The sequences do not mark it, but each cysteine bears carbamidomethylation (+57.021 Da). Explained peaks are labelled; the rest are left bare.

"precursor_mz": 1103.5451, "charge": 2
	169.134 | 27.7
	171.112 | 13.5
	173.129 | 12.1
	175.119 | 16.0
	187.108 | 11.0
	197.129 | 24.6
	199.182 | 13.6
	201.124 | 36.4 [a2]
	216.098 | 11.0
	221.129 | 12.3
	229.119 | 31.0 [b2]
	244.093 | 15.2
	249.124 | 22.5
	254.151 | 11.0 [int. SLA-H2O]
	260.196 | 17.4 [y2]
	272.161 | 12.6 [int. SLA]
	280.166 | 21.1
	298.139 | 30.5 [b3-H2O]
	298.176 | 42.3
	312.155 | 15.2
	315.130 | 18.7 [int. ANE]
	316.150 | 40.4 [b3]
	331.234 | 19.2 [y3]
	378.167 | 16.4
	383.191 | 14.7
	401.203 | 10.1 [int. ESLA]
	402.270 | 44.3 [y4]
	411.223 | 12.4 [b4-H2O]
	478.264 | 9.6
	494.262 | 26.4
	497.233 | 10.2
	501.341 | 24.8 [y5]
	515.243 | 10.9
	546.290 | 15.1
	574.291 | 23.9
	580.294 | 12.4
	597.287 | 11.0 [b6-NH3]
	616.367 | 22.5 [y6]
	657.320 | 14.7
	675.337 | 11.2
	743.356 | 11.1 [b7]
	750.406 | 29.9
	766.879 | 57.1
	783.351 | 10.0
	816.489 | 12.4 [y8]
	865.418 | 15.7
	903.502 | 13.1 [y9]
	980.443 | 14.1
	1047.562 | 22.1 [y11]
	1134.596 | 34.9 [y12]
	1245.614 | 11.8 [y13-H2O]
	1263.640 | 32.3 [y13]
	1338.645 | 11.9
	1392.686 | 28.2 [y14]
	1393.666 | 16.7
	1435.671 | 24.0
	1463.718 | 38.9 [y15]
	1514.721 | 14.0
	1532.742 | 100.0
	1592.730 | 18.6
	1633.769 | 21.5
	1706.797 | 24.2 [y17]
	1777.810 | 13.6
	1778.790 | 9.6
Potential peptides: {"VESLANEAEESGSSTVDVAALK": 0.99}
Molecular formula: C91H152N24O39
Theoretical neutral mass: 2205.0649 Da
Precursor error: +4.9 ppm
Cleavages seen: 15 of 21
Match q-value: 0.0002
Taxon: Caenorhabditis elegans
Precursor neutral mass: 2205.076 Da
Residues the ladder does not order: V1-E2, L4-A5, N6-E7, G12-S13, T15-V16, L21-K22

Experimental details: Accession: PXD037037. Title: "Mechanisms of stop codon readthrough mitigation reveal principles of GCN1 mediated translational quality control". The study covers Caenorhabditis elegans and Homo sapiens. The digesting enzyme was trypsin. The instrument was Q Exactive HF, and the fragmentation method was HCD.